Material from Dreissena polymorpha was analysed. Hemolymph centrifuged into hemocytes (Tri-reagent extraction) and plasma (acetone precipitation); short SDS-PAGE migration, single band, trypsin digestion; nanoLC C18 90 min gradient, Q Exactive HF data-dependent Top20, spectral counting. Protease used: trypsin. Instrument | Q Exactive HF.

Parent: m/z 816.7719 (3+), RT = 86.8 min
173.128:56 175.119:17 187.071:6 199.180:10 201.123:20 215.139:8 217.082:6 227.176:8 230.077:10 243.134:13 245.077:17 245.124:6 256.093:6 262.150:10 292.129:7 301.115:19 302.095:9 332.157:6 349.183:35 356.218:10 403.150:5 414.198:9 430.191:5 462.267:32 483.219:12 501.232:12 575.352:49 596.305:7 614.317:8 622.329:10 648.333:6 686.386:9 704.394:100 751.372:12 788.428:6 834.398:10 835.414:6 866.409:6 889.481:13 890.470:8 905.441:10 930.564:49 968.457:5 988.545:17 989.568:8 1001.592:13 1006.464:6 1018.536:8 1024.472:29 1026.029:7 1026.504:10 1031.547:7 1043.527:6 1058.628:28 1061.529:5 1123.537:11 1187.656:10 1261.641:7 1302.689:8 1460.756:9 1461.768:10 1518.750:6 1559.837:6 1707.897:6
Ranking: {"SINDAIKFVGTDEGALIEILSSR": "near certain, 99%"}
Modifications: none | Calculated monoisotopic mass: 2447.2908 Da | Error: +1.3 ppm | Neutral mass: 2447.294 Da | Order not shown by the fragments: S1-I2, N3-D4, K7-F8, G10-T11
Matched peaks:
- 173.128: a2
- 175.119: y1
- 187.071: int(DA)
- 199.180: int(LI-CO)
- 201.123: b2
- 215.139: int(IE-CO)
- 217.082: int(TD)
- 227.176: int(LI)
- 230.077: int(ND)
- 243.134: int(IE)
- 245.077: int(DE)
- 245.124: y2-NH3
- 262.150: y2
- 301.115: int(NDA)
- 332.157: y3-NH3
- 349.183: y3
- 356.218: int(LIE)
- 414.198: int(INDA)
- 430.191: b4
- 462.267: y4
- 483.219: b5-H2O
- 501.232: b5
- 575.352: y5
- 596.305: b6-H2O
- 614.317: b6
- 622.329: b12-H2O++
- 686.386: y6-H2O
- 704.394: y6
- 751.372: b15-NH3++
- 889.481: b8
- 930.564: y8
- 988.545: b9
- 1001.592: y9
- 1058.628: y10
- 1187.656: y11
- 1261.641: b12
- 1302.689: y12
- 1460.756: y14
- 1461.768: y14 iso1
- 1518.750: b15
- 1559.837: y15